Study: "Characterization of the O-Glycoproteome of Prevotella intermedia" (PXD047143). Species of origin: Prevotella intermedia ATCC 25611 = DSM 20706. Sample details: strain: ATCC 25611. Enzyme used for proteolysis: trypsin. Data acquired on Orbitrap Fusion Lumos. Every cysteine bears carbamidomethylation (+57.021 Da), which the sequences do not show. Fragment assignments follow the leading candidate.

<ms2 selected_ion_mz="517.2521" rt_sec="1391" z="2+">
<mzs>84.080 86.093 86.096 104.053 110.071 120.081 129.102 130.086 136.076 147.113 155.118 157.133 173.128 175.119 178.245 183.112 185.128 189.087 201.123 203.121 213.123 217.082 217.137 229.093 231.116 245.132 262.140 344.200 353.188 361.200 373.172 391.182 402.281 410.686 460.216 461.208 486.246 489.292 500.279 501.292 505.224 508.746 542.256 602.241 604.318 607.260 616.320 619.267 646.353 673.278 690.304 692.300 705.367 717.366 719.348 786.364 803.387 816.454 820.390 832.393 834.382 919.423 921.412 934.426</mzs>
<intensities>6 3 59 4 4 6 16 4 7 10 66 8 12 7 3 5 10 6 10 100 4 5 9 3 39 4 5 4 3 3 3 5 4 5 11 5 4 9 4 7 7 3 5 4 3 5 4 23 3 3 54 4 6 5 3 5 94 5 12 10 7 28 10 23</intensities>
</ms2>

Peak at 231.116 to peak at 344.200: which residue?
Measured gap 113.084 versus residue mass 113.084: a match to leucine or isoleucine (L/I).

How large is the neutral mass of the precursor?
The value is 1032.490 Da, the product of (m/z − 1.00728) and 2.

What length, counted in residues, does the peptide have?
Residues: 9.

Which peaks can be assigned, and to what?
84.080 imm(K-NH3), 86.096 imm(L/I), 104.053 imm(M), 129.102 y1-H2O, 130.086 y1-NH3, 147.113 y1, 157.133 int. LA-CO, 185.128 int. LA, 203.121 a2, 217.137 int. ML-CO, 229.093 int. NN, 231.116 b2, 245.132 int. ML, 262.140 y2, 344.200 b3, 373.172 y3-H2O, 391.182 y3, 505.224 y4, 602.241 y5-NH3, 619.267 y5, 673.278 y6-NH3, 690.304 y6, 786.364 y7-NH3, 803.387 y7, 934.426 y8

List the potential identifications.
VMLANNEDK [99%]

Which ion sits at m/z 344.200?
The signal at m/z 344.200 corresponds to b3, namely the first 3 residues (VML), charge 1+.

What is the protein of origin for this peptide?
Trigger factor (tig, A0A2D3NDJ2), residues 331 to 339 (other genes whose proteins hold it: 2).